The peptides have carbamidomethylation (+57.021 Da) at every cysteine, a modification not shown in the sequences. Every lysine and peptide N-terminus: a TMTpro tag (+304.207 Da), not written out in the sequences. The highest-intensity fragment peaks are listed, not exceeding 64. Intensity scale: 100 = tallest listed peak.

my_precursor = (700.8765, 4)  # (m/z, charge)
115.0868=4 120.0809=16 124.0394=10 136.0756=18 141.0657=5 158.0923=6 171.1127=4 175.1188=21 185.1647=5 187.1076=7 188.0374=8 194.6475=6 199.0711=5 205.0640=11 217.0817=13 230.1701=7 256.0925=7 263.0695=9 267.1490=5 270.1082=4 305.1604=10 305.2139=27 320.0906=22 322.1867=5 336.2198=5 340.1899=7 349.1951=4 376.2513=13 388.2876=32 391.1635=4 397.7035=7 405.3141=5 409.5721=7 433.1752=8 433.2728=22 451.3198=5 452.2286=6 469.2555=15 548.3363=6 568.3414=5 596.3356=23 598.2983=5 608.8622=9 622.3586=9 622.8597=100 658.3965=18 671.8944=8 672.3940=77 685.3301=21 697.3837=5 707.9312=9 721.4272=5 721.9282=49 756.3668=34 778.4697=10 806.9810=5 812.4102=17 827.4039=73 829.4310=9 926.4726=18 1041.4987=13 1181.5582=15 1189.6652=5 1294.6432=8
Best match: AGYTDKVVIGM[+15.9949]DVAASEFFR
Estimated confidence: 99%
Monoisotopic mass: 2799.4762 Da
Precursor error: +0.2 ppm
Explained intensity: 77%
Cleavages seen: 19 of 19
From protein: Alpha-enolase (ENO1, P06733)
Position in protein: 234-253
Protein's organism: Homo sapiens
Neutral mass: 2799.477 Da
Marked peaks: imm. F at 120.0809, imm. Y at 136.0756, y1-17 at 158.0923, internal IG at 171.1127, y1 at 175.1188, internal TD-18 at 199.0711, internal GM[+15.9949] at 205.0640, internal TD at 217.0817, internal M[+15.9949]D at 263.0695, y2-17 at 305.1604, cleaved tag at 305.2139, internal GM[+15.9949]D at 320.0906, y2 at 322.1867, b1 at 376.2513, internal IGM[+15.9949]D at 433.1752, b2 at 433.2728, y3-17 at 452.2286, y3 at 469.2555, internal DK at 548.3363, a3 at 568.3414, b3 at 596.3356, y4 at 598.2983, b6(2+) at 622.8597, b7(2+) at 672.3940, y5 at 685.3301, b4 at 697.3837, b8(2+) at 721.9282, y6 at 756.3668, b9(2+) at 778.4697, b10(2+) at 806.9810, b5 at 812.4102, y7 at 827.4039, y8 at 926.4726, y9 at 1041.4987, y11-64 at 1181.5582, y12-64 at 1294.6432

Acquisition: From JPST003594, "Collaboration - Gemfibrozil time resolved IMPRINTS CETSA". Species: Homo sapiens. Recorded for this sample: strain: PC3; fraction: 12. Proteolysis: trypsin. Which instrument and fragmentation? Q Exactive and HCD.